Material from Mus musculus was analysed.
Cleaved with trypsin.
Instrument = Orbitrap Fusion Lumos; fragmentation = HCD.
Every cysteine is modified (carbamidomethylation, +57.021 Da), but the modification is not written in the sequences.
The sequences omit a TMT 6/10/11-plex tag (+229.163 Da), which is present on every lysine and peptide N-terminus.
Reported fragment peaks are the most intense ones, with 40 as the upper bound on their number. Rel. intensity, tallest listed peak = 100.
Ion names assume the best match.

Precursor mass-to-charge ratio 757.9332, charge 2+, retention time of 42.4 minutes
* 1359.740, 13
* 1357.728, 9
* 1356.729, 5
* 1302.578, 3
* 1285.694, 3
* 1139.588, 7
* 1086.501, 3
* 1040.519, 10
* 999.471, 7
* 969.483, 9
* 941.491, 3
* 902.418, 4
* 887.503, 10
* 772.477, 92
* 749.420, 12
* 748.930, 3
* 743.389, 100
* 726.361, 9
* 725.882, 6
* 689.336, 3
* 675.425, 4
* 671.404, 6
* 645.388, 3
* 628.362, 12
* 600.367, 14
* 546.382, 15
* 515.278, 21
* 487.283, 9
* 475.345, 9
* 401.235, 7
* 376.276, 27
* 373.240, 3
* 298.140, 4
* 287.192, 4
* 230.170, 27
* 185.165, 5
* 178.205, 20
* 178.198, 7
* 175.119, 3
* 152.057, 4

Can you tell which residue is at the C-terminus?
Lysine (K).

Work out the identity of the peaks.
376.276	y1 +K
475.345	y2 +V
546.382	y3 +A
675.425	y4 +E
772.477	y5 +P
887.503	y6 +D
287.192	b1 +G
401.235	b2 +N
515.278	b3 +N
628.362	b4 +I
743.389	b5 +D
969.483	b7 +PE
1040.519	b8 +A
1139.588	b9 +V
726.361	b5-NH3
373.240	a2
487.283	a3
600.367	a4
941.491	a7
748.930	prec-H2O 2+
749.420	prec-NH3 2+
298.140	int(PEA)
230.170	tag ion

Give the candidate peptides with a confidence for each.
GNNIDPEAVK 0.99

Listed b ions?
b1, b2, b3, b4, b5, b7, b8 and b9.

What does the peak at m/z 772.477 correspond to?
The ion y5 accounts for m/z 772.477: the last 5 residues (PEAVK), charge 1+.

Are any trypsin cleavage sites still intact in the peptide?
Count: 0.